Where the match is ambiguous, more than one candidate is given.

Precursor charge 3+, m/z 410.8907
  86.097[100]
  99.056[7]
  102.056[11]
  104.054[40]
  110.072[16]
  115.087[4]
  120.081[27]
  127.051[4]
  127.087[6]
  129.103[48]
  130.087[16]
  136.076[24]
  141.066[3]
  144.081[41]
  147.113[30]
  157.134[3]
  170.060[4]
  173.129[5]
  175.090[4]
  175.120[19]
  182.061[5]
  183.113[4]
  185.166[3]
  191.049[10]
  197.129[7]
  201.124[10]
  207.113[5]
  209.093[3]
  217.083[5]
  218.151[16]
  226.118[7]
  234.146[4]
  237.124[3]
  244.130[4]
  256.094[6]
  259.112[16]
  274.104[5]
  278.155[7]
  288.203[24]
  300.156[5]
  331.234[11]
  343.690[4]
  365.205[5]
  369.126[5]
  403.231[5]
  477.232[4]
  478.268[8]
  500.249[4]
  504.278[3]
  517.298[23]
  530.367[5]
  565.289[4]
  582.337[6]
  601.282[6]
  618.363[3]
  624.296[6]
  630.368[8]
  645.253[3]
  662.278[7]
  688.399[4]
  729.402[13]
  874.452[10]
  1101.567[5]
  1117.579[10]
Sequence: LDKDELGEIAK [0.99]
Modified residues: none
Molecular formula: C53H91N13O20
Matched intensity: 41%
Residues whose order the peaks leave open: D2-K3, D4-E5, G7-E8
Assignments:
y1 147.113
y2 218.151
y3 331.234
y5 517.298
y8 874.452
y10 1117.579
b5 601.282
y1-H2O 129.103
y1-NH3 130.087
a2 201.124
int. ELG 300.156
imm. L/I 86.097
imm. E 102.056

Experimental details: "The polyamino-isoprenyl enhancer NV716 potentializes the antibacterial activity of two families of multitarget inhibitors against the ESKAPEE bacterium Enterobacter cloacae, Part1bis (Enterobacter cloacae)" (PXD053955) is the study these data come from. Sample organism: Enterobacter cloacae. Sample details: strain: ATCC 23355; material: cell lysate; extract: streptavidin enrichment of click-labelled proteins. The proteins had been digested by trypsin. Data were collected on Q Exactive Plus. Where isotope peaks gave a fragment's charge, it was converted to its singly charged m/z.